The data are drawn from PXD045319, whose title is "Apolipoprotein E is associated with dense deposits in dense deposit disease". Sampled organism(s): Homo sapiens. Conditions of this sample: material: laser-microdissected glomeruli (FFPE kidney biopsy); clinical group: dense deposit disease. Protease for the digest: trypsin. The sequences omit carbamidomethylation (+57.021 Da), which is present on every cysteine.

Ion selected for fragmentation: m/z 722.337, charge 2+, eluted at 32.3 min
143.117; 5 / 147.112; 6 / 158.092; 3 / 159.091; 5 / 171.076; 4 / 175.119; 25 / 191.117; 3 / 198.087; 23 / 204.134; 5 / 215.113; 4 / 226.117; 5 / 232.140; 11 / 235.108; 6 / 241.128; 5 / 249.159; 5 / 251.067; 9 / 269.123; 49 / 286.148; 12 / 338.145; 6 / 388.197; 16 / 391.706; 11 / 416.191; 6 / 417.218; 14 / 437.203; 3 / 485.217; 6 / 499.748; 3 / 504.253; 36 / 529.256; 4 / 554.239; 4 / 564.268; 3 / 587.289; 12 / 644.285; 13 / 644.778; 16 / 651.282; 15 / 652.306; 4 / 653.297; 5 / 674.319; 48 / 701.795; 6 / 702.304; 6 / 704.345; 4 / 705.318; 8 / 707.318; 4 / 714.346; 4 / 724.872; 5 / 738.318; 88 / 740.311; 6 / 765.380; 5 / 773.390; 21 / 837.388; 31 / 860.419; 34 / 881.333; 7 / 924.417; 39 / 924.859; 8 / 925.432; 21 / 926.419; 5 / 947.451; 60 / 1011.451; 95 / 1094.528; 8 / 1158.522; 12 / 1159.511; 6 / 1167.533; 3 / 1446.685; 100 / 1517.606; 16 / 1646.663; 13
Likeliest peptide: R[Deamidated]GAFSSVSM[Oxidation]SGGAGR
Reliability: probable, 90%
Runners-up: none in contention
Chemical formula: C57H94N20O22S
Bonds covered: 11 of 14
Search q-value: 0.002
Protein: Keratin, type II cytoskeletal 4 (KRT4, P19013)
Organism: Homo sapiens
Precursor neutral mass: 1442.659 Da
Interpreted peaks: 158.092: y1-NH3+, 175.119: y1+, 198.087: b2-NH3+, 215.113: b2+, 232.140: y2+, 235.108: internal-FS, 269.123: b3-NH3+, 286.148: b3+, 416.191: b4-NH3+, 417.218: y5+, 504.253: y6+, 587.289: y7-CH4SO+, 651.282: y7+, 674.319: y8-CH4SO+, 738.318: y8+, 773.390: y9-CH4SO+, 837.388: y9+, 860.419: y10-CH4SO+, 924.417: y10+, 947.451: y11-CH4SO+, 1011.451: y11+, 1158.522: y12+